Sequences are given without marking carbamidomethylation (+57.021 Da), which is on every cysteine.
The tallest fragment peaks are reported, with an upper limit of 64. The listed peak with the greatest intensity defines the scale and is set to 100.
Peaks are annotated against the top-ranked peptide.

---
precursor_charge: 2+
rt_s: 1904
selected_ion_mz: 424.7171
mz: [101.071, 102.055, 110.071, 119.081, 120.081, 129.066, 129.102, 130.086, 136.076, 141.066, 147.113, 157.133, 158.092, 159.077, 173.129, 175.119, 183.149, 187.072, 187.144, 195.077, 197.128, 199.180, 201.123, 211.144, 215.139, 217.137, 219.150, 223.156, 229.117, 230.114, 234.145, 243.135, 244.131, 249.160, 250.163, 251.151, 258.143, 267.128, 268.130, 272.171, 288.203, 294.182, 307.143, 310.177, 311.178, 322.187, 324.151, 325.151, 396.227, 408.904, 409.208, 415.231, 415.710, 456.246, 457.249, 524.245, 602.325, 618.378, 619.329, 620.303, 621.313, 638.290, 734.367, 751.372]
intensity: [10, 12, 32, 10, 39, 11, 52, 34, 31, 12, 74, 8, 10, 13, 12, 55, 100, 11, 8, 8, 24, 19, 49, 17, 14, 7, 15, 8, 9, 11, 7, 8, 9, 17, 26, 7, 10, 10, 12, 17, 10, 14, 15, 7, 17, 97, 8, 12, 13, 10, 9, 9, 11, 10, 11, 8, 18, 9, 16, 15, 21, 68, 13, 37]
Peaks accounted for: 175.12 = y1 | 322.19 = y2 | 524.25 = y4 | 638.29 = y5 | 751.37 = y6 | 211.14 = b2 | 158.09 = y1-NH3 | 183.15 = a2 | 415.71 = precursor-H2O 2+ | 120.08 = F immonium
Top candidate: PINSDFR (prob. 0.95)
Calculated monoisotopic mass: 847.4188 Da | Precursor error: +1.0 ppm | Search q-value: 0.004 | Source protein: E3 SUMO-protein ligase RanBP2 (RANBP2, P49792) | Position in protein: 1467-1473 | Precursor neutral mass: 847.420 Da | Residues the ladder does not order: S4-D5

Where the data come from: The study covers Homo sapiens and Mus musculus. Experimental condition: material: pancreatic islets. The proteins had been digested by trypsin. Spectra were recorded on Q Exactive using HCD fragmentation.